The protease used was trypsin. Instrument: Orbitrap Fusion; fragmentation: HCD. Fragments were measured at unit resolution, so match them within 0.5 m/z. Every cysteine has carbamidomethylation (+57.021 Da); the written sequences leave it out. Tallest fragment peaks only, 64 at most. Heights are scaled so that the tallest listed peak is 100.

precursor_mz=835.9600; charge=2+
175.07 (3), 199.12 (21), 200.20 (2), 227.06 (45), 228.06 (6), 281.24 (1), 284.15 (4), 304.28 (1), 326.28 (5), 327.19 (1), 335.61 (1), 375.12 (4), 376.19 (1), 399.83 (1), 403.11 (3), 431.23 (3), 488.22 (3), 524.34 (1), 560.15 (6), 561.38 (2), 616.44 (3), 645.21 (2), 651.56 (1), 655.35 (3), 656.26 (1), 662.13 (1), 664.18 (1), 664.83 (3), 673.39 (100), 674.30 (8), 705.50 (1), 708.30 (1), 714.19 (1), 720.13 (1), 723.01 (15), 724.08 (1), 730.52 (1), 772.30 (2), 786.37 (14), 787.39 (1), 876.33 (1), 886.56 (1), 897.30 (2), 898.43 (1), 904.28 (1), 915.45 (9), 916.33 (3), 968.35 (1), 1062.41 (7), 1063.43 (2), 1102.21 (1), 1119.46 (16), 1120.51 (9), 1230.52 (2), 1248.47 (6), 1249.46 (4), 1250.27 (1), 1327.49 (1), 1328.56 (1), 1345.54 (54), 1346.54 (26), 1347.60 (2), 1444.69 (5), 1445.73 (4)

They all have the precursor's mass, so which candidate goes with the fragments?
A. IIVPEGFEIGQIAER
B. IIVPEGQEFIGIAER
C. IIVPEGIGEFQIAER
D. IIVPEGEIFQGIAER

Candidate A, IIVPEGFEIGQIAER. The b and y ion matches total 17 for A, 15 for B, 15 for C and 14 for D.

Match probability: 0.99
Marked peaks: 175.07 = y1, 199.12 = a2, 227.06 = b2, 326.28 = b3, 375.12 = y3, 376.19 = y3 iso1, 488.22 = y4, 560.15 = y10++, 655.35 = y6-H2O, 673.39 = y6 or y12++, 723.01 = y13++, 786.37 = y7, 787.39 = y7 iso1, 915.45 = y8, 916.33 = y8 iso1, 1062.41 = y9, 1063.43 = y9 iso1, 1119.46 = y10, 1120.51 = y10 iso1, 1248.47 = y11, 1249.46 = y11 iso1, 1345.54 = y12, 1346.54 = y12 iso1, 1444.69 = y13, 1445.73 = y13 iso1